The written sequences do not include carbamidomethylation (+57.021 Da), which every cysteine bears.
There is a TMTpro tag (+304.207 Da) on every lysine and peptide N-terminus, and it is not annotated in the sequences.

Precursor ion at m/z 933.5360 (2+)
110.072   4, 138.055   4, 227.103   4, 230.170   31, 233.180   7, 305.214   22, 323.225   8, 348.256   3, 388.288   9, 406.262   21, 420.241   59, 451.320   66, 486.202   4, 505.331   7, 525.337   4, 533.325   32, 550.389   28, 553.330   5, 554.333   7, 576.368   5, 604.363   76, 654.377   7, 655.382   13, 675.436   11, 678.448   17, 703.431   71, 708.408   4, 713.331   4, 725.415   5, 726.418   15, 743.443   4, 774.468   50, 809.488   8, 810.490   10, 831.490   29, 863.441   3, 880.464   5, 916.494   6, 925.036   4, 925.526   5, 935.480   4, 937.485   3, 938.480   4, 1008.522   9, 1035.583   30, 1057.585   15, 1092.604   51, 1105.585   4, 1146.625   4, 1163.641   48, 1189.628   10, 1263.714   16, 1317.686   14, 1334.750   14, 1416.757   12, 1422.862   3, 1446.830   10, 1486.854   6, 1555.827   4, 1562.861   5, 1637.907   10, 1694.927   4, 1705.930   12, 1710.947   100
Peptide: DIAVAGPEMQVK
Estimated confidence: secure
Other candidates: n/a
Modified residues: only the fixed ones
Formula: C70[13C]14H142N16[15N]4O24S
Monoisotopic mass: 1865.0578 Da
Matched intensity: 61%
Cleavages seen: 10 of 11
Source protein: Major vault protein (MVP, A0A9F2NVN6)
Taxon: Python bivittatus
Neutral mass: 1865.057 Da
Order taken from the database: P7-E8
Peaks accounted for: 227.103 -> PE internal; 305.214 -> whole tag; 420.241 -> b1; 451.320 -> y1; 486.202 -> PEMQ internal; 505.331 -> a2; 533.325 -> b2; 550.389 -> y2; 576.368 -> a3; 604.363 -> b3; 675.436 -> a4; 678.448 -> y3; 703.431 -> b4; 774.468 -> b5; 809.488 -> y4; 831.490 -> b6; 1035.583 -> y6; 1057.585 -> b8; 1092.604 -> y7; 1146.625 -> y8-NH3; 1163.641 -> y8; 1446.830 -> y11

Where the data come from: Sample organism: Python bivittatus. The sample: material: heart ventricle tissue; mixed: pooled feeding timepoints (TMT multiplex). Peptides were produced with trypsin as the protease. The measurements were made on Q Exactive HF-X. Multiply charged fragments may be listed at their singly charged m/z, since the data were charge-deconvoluted.